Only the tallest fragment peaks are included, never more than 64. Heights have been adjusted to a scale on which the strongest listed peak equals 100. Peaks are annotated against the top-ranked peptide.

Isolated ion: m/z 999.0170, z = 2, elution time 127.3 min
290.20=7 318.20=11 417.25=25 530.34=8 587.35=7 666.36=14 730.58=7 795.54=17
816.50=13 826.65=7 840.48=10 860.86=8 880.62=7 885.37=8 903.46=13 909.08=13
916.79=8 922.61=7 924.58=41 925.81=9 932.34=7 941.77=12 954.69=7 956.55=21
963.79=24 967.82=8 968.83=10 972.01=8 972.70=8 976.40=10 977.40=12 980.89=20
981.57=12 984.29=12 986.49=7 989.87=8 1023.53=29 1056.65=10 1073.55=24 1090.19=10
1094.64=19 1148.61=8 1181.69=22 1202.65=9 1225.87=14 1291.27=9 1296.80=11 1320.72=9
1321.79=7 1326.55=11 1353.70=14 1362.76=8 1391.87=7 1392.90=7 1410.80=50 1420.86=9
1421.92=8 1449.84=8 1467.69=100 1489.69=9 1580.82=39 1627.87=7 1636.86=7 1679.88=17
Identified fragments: {"y6": 666.36, "y7 +E": 795.54, "y8 +E": 924.58, "y9 +V": 1023.53, "y10 +A": 1094.64, "y11 +S": 1181.69, "y12 +D": 1296.80, "y13 +G": 1353.70, "y14 +G": 1410.80, "y15 +G": 1467.69, "y16 +I": 1580.82, "y17 +V": 1679.88, "y17++": 840.48, "b2 +[Carbamidomethyl]-LF": 318.20, "b3 +V": 417.25, "b4 +I": 530.34, "b5 +G": 587.35, "b8 +GGD": 816.50, "b9 +S": 903.46, "b11 +AV": 1073.55, "b12 +E": 1202.65, "b15 +EGT": 1489.69, "b16 +F": 1636.86, "y15-H2O": 1449.84, "b9-H2O": 885.37, "b10-H2O": 956.55, "a2": 290.20}
Matches:
  [Carbamidomethyl]-LFVIGGGDSAVEEGTFLTK, probability 70%
Observed mass: 1996.019 Da

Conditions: The sample was prepared from Staphylococcus aureus subsp. aureus str. Newman. Experimental condition: strain: Newman; material: cells; medium: chemically defined medium without methionine; treatment: methionine addition after methionine deprivation; dose: 10 mM methionine; time: 60 min after methionine addition; method: Orbitrap Elite, label-free. Enzyme: trypsin. The technique used to fragment the peptides was CID. Fragments were measured at unit resolution, so match them within 0.5 m/z.